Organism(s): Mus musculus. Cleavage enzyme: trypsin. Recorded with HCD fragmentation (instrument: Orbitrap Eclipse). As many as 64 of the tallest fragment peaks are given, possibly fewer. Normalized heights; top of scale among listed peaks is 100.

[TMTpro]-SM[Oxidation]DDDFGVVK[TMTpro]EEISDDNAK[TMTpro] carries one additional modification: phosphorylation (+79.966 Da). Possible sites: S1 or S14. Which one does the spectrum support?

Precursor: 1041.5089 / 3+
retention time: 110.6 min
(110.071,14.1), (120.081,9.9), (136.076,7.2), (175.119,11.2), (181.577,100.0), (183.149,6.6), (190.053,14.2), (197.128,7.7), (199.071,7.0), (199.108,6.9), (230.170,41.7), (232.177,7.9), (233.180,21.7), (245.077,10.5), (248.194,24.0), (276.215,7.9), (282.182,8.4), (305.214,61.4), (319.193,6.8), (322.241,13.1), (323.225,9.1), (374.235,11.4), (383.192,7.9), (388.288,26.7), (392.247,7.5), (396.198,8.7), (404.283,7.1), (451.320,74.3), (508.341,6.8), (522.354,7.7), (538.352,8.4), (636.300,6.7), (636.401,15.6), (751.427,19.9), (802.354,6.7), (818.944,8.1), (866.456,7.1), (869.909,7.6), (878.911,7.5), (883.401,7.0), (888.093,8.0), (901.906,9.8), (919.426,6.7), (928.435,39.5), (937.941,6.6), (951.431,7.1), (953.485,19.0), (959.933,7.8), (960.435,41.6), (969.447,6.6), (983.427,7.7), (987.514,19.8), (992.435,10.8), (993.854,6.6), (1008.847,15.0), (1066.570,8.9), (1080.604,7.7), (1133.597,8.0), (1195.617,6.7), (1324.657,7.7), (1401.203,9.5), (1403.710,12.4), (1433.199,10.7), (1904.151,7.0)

S1 is the modified position, so the peptide reads [TMTpro]-S[Phospho]M[Oxidation]DDDFGVVK[TMTpro]EEISDDNAK[TMTpro]. A fit to y6 at 953.485, y7 at 1066.570 and y9 at 1324.657 is obtained with S1 and not with S14.

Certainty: 0.99
Peak labels:
mz,ion
451.320,y1
522.354,y2
636.401,y3
751.427,y4
866.456,y5
953.485,y6
1066.570,y7
1195.617,y8
1324.657,y9
636.300,b3-H3PO4
1008.847,prec-H3PO4 3+
120.081,immonium F
305.214,whole tag